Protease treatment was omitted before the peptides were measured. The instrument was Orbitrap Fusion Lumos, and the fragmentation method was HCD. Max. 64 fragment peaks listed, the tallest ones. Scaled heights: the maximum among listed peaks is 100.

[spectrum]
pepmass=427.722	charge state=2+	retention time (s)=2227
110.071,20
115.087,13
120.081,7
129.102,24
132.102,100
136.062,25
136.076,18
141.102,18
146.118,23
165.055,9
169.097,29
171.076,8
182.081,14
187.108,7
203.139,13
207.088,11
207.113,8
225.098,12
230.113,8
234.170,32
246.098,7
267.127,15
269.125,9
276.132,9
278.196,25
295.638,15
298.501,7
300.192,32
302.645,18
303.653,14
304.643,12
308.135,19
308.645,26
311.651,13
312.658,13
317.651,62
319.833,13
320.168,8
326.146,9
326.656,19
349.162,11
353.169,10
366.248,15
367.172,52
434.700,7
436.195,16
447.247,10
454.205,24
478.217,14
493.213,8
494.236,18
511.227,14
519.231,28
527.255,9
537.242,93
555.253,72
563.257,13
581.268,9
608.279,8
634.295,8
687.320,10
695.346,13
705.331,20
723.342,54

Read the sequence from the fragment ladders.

Precursor m/z 427.722 at 2+ works out to 853.429 Da neutral mass.

The y series is read from the C-terminus and starts from water plus a proton (19.018):
y1 132.102: +113.084 = L/I
y2 203.139: +71.037 = A
y3 300.192: +97.053 = P
Delta mass, final y ion to intact peptide (MH+): 554.24 = a stretch that the mass alone does not identify

b series read N-terminus first; origin at a proton (1.007):
b2 230.113: +229.106 = a mass that would fit Q + T
b3 367.172: +137.059 = H
b4 454.205: +87.033 = S
b5 555.253: +101.048 = T
b7 723.342: +168.089 = a mass that would fit A + P
Subtract the last b ion from the whole peptide (MH+, less water): 113.08 = L/I

Putting the steps together: <229.106>HSTPAL. This is not a full sequence. Mass does not tell L from I, so L stands for either.

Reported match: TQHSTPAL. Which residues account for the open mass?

229.106 Da is TQ, whose residues add up to 229.106.
The whole peptide comes to 853.429 Da, against 853.429 measured.

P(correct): 0.99
Peak identities: 110.071 -> Imm-H; 132.102 -> y1; 141.102 -> int(PA-28); 169.097 -> int(PA); 203.139 -> y2; 207.088 -> int(HS-18); 225.098 -> int(HS); 230.113 -> b2; 269.125 -> b5-18^2; 300.192 -> y3; 308.135 -> int(HST-18); 317.651 -> b6-18^2; 326.146 -> int(HST); 326.656 -> b6^2; 349.162 -> b3-18; 353.169 -> b7-18^2; 367.172 -> b3; 436.195 -> b4-18; 454.205 -> b4; 527.255 -> a5; 537.242 -> b5-18; 555.253 -> b5; 634.295 -> b6-18; 695.346 -> a7; 705.331 -> b7-18; 723.342 -> b7